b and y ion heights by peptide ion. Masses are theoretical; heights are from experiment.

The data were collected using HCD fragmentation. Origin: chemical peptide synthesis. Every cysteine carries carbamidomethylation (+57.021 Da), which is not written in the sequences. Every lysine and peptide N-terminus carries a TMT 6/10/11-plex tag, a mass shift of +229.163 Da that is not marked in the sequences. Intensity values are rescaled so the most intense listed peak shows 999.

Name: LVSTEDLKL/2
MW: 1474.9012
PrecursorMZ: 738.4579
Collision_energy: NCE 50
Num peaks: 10
132.102 10 y1
343.254 999 b1
442.323 310 b2
489.360 250 y2
529.355 180 b3
602.444 100 y3
630.402 40 b4
759.445 30 b5
874.472 150 b6
987.556 20 b7

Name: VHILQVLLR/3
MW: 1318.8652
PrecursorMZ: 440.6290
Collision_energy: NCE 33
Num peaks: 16
175.119 120 y1
233.652 210 b2 2+
288.203 50 y2
290.194 190 b3 2+
329.239 180 b1
346.736 70 b4 2+
401.287 140 y3
410.766 120 b5 2+
460.300 20 b6 2+
466.298 999 b2
500.355 250 y4
579.382 190 b3
628.414 370 y5
692.466 50 b4
741.498 180 y6
854.582 10 y7

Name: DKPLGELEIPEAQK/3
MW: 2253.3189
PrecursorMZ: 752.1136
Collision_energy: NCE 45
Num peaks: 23
345.197 460 b1
351.731 180 b2 2+
376.276 480 y1
400.258 70 b3 2+
401.237 20 y5 2+
456.800 160 b4 2+
485.310 280 b5 2+
504.334 200 y2
549.832 999 b6 2+
575.371 340 y3
606.374 200 b7 2+
670.895 160 b8 2+
702.455 130 b2
704.414 140 y4
799.508 20 b3
801.467 290 y5
912.592 30 b4
914.551 40 y6
969.613 40 b5
1098.656 90 b6
1156.677 10 y8
1211.740 30 b7
1340.783 30 b8